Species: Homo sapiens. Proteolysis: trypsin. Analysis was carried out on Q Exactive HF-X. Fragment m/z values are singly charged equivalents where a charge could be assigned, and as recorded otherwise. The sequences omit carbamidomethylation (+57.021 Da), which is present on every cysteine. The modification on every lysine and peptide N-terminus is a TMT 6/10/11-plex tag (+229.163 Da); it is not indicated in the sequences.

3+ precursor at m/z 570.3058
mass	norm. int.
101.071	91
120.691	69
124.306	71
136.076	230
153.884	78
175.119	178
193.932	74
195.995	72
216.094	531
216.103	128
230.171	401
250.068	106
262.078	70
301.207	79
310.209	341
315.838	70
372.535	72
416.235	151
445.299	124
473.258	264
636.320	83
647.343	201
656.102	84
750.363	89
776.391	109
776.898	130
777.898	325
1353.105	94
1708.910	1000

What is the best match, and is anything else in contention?
ADGYNQPDSKR (confidence 99%)

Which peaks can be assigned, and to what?
101.071: imm. Q, 136.076: imm. Y, 175.119: y_1, 230.171: whole tag, 301.207: b_1, 310.209: y_3(2+), 416.235: b_2, 473.258: b_3, 636.320: b_4, 647.343: y_9(2+), 750.363: b_5, 1708.910: prec

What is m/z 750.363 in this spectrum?
The m/z 750.363 peak is b_5, meaning the first 5 residues (ADGYN), charge 1+.